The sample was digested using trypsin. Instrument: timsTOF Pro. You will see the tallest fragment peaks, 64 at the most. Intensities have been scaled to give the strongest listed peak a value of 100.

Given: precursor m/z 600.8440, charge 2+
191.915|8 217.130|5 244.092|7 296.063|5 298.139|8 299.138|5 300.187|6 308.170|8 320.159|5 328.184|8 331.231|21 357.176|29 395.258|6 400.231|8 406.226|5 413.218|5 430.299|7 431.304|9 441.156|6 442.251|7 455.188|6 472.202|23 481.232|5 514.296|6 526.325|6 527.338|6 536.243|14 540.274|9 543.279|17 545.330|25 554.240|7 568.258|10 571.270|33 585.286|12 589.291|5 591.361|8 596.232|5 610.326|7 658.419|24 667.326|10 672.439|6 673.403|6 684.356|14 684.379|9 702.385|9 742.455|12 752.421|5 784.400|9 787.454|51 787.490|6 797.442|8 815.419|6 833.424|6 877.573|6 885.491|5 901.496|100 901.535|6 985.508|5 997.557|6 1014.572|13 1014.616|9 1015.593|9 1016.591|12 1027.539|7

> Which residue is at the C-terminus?
It is lysine (K).

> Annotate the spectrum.
331.231 -> y3, 430.299 -> y4, 545.330 -> y5, 658.419 -> y6, 787.454 -> y7, 901.496 -> y8, 1014.572 -> y9, 300.187 -> b3, 543.279 -> b5, 442.251 -> y8-H2O++, 997.557 -> y9-NH3, 328.184 -> LDV internal, 357.176 -> INE internal, 472.202 -> NELD internal

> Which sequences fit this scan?
1) SVINELDVIAK: 99%

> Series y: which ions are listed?
y3, y4, y5, y6, y7, y8 and y9.

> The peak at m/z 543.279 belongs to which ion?
The peak at m/z 543.279 is b5: the first 5 residues (SVINE), charge 1+.